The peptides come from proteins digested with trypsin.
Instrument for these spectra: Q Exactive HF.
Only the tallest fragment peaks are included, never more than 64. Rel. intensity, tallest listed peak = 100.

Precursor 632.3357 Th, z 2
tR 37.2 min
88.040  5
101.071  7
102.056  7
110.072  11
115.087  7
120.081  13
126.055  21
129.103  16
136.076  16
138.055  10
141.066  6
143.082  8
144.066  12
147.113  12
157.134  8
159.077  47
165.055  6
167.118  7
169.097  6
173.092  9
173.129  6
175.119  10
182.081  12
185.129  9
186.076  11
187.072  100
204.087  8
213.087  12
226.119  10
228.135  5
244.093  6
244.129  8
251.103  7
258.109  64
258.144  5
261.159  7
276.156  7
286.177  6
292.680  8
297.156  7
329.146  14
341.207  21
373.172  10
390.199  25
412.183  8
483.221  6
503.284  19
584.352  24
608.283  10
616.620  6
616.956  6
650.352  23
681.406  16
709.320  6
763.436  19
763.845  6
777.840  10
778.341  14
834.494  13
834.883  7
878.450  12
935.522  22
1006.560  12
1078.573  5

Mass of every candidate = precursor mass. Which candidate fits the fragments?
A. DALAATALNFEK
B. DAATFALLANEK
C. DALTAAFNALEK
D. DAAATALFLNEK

D, that is, DAAATALFLNEK. Ion types: b and y; matched: 4 for A, 6 for B, 3 for C and 11 for D.

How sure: 99%
What each peak is:
- a1, 88.040
- imm(E), 102.056
- AA-CO internal, 115.087
- imm(F), 120.081
- y1-H2O, 129.103
- AA internal, 143.082
- y1, 147.113
- AL-CO internal, 157.134
- a2, 159.077
- AT internal, 173.092
- AL internal, 185.129
- b2, 187.072
- AAT-H2O internal, 226.119
- LN internal, 228.135
- NE internal, 244.093
- AAT internal, 244.129
- b3, 258.109
- y2-H2O, 258.144
- LF internal, 261.159
- y2, 276.156
- TAL internal, 286.177
- b4, 329.146
- y3-NH3, 373.172
- y3, 390.199
- b5-H2O, 412.183
- b6-H2O, 483.221
- y4, 503.284
- y5, 650.352
- y6, 763.436
- y8, 935.522
- y9, 1006.560